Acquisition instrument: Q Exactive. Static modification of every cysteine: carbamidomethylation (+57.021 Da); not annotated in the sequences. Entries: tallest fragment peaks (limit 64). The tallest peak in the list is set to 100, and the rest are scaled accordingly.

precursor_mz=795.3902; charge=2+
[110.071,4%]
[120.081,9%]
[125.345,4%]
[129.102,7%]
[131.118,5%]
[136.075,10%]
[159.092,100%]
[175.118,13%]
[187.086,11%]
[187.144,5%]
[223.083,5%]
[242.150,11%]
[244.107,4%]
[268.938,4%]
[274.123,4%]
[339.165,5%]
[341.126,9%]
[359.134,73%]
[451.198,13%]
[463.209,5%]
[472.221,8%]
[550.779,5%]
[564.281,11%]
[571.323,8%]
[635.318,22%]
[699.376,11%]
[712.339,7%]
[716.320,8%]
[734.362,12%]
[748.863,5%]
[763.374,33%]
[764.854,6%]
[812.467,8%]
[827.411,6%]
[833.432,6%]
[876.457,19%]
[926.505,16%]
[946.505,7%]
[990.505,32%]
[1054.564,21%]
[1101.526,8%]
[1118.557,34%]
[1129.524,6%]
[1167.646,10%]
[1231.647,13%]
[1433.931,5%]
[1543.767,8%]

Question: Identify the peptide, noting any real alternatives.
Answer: DGWIQNLQALM[+15.9949]ER (secure)

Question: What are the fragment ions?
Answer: 159.09 imm. W, 175.12 y1, 242.15 IQ internal, 244.11 GW internal, 341.13 b3-H2O, 359.13 b3, 451.20 y3, 472.22 b4, 550.78 y9-H2O++, 564.28 y4, 571.32 y5-CH4SO, 635.32 y5, 699.38 y6-CH4SO, 763.37 y6, 812.47 y7-CH4SO, 827.41 b7, 876.46 y7, 926.51 y8-CH4SO, 990.51 y8, 1054.56 y9-CH4SO, 1101.53 y9-NH3, 1118.56 y9, 1167.65 y10-CH4SO, 1231.65 y10

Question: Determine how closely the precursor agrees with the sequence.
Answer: The m/z calculates to 795.3907, so the error is -0.6 ppm.